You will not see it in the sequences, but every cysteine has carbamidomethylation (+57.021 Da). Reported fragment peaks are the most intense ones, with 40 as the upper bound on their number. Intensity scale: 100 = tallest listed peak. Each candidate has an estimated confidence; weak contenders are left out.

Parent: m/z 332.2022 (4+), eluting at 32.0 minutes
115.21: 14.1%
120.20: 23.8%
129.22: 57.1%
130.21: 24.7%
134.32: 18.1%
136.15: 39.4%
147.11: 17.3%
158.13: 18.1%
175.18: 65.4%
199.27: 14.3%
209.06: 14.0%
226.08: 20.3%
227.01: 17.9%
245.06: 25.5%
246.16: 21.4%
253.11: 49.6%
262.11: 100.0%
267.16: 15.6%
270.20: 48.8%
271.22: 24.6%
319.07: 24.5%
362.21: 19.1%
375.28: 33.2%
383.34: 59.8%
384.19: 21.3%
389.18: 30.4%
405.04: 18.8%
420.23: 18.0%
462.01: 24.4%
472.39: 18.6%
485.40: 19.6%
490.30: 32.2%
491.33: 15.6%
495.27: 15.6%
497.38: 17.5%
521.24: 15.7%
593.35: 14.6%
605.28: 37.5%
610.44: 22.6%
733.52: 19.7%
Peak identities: y1 175.18 | y2 262.11 | y3 375.28 | y4 490.30 | y5 605.28 | y6 733.52 | b3 383.34 | b5 593.35 | y1-NH3 158.13 | a2 199.27 | y8^2 or y4-H2O 472.39 | b3 M+1 384.19
ID: ILRLPKDDISR [99%]
Elemental formula: C58H104N18O17; Precursor mass error: -2.3 ppm; Bond coverage: 7 of 10; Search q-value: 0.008; Measured neutral mass: 1324.780 Da; Order not shown by the fragments: I1-R3, L4-P5

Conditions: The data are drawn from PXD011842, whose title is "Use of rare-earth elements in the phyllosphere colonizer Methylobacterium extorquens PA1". Species of origin: Methylorubrum extorquens PA1. Sample conditions: strain: PA1; material: bacterial cells. Enzyme used for proteolysis: trypsin. Fragmentation by HCD; spectra measured on Orbitrap Fusion. Expect fragment mass errors of up to 0.5 m/z.